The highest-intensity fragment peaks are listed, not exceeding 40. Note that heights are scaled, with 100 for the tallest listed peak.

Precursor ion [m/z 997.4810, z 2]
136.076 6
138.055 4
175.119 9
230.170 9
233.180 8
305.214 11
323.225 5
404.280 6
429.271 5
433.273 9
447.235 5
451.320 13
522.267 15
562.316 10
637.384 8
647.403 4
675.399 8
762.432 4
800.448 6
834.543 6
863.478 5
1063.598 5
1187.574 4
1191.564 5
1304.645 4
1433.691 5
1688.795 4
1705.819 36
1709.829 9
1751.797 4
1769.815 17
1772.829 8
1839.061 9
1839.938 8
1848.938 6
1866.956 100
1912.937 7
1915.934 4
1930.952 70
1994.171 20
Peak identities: 175.119 is y1, 305.214 is cleaved tag, 433.273 is b1, 522.267 is y4, 562.316 is b2, 647.403 is a3, 675.399 is b3, 762.432 is b4, 863.478 is b5, 1063.598 is b7
Peptide candidates:
1) [TMTpro]-QELSTISM[Oxidation]M[Oxidation]DEFAR, probability 90%
Modifications: a TMTpro tag on the N-terminus, oxidation on M8 and oxidation on M9
Molecular formula: C77[13C]7H137N19[15N]2O30S2
Calculated mass: 1992.9457 Da
Mass error: +0.9 ppm
Bonds covered: 8 of 13
Source protein: Guided entry of tail-anchored proteins factor 1 (WRB, A0A9F2R3B1)
Stretches of unproven order: I6-S7, M8-D10, E11-A13

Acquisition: Biological source: Python bivittatus. Sample details: material: heart ventricle tissue; mixed: pooled feeding timepoints (TMT multiplex). Proteolytic enzyme: trypsin. The instrument was Q Exactive HF-X. Where isotope peaks gave a fragment's charge, it was converted to its singly charged m/z.